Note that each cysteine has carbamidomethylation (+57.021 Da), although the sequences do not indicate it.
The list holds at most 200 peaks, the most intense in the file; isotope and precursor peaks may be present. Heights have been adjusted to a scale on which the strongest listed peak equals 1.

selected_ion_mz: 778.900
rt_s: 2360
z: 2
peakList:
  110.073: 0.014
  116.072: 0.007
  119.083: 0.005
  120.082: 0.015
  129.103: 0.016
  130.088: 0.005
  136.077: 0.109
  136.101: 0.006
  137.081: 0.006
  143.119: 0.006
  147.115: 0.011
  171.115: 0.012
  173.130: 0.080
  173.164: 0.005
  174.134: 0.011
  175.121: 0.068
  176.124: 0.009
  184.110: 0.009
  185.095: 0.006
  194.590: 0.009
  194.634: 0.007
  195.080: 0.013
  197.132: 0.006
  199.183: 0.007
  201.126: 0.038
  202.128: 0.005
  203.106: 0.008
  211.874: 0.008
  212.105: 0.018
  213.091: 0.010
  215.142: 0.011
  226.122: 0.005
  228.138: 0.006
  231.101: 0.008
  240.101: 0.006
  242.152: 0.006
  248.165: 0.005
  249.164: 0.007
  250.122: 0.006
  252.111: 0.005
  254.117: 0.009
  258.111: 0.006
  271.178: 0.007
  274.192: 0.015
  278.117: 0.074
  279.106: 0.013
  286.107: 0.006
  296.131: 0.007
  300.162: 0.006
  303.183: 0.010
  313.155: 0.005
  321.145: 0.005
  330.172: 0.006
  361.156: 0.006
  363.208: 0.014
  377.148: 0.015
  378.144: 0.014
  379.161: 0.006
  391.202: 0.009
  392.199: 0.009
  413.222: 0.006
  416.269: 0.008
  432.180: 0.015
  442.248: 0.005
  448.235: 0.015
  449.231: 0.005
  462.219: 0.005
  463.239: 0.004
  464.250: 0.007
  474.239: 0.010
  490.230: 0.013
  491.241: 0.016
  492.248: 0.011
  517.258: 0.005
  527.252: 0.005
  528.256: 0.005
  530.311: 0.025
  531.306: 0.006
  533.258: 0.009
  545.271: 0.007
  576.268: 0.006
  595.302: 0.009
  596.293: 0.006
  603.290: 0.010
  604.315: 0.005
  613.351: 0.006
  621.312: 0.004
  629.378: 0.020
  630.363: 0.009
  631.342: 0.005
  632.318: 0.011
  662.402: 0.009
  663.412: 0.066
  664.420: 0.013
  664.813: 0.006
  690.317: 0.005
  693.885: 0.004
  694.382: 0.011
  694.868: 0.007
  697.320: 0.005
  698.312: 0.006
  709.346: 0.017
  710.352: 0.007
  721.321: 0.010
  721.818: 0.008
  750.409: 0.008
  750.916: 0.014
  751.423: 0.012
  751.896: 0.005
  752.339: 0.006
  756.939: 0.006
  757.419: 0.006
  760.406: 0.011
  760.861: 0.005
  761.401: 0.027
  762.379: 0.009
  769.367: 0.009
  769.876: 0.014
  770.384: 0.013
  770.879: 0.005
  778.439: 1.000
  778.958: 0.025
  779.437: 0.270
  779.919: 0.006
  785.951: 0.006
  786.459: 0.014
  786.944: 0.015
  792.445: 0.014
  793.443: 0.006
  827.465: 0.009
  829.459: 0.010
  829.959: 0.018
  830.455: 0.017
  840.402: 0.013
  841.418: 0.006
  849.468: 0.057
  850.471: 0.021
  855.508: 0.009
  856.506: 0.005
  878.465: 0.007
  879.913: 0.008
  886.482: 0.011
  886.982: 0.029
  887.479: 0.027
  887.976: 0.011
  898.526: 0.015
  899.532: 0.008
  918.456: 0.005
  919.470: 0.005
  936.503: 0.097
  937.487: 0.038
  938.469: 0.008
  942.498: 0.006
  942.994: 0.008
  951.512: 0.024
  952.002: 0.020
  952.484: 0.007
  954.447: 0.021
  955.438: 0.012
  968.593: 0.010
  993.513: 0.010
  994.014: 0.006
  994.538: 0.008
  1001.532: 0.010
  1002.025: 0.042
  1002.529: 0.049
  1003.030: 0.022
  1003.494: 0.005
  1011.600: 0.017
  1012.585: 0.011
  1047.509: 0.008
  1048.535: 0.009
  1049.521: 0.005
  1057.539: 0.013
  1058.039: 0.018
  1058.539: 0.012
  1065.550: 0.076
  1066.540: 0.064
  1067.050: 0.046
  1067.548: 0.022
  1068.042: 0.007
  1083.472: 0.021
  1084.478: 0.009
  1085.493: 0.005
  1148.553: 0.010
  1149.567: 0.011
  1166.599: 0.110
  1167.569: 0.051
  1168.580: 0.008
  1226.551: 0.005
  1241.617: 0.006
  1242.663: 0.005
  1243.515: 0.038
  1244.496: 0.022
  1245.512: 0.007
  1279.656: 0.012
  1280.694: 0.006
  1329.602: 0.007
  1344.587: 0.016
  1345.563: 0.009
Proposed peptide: GGYLTESGYVNLQR - 0.99
PTMs: none | Calculated monoisotopic mass: 1555.7631 Da | Bonds covered: 11 of 13 | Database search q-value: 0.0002 | Source protein: 5'-3' exoribonuclease 2 (XRN2, Q9H0D6) | Protein positions: 375-388 | Protein's organism: Homo sapiens
Assignments: 175.12 = y1+, 303.18 = y2+, 416.27 = y3+, 530.31 = y4+, 629.38 = y5+, 792.45 = y6+, 849.47 = y7+, 936.50 = y8+, 1065.55 = y9+, 1166.60 = y10+, 278.12 = b3+, 391.20 = b4+, 919.47 = y8-NH3+, 1149.57 = y10-NH3+, 631.34 = y11-H2O++, 474.24 = b5-H2O+, 603.29 = b6-H2O+, 690.32 = b7-H2O+, 250.12 = a3+, 363.21 = a4+, 136.08 = imm(Y), 137.08 = imm(Y) isotope, 176.12 = y1+ isotope, 793.44 = y6+ isotope, 850.47 = y7+ isotope

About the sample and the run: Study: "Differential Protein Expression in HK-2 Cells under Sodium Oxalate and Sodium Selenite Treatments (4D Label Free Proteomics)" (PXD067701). Derived from Homo sapiens. Protein digestion was performed with trypsin. Spectra from Q Exactive, fragmentation method HCD.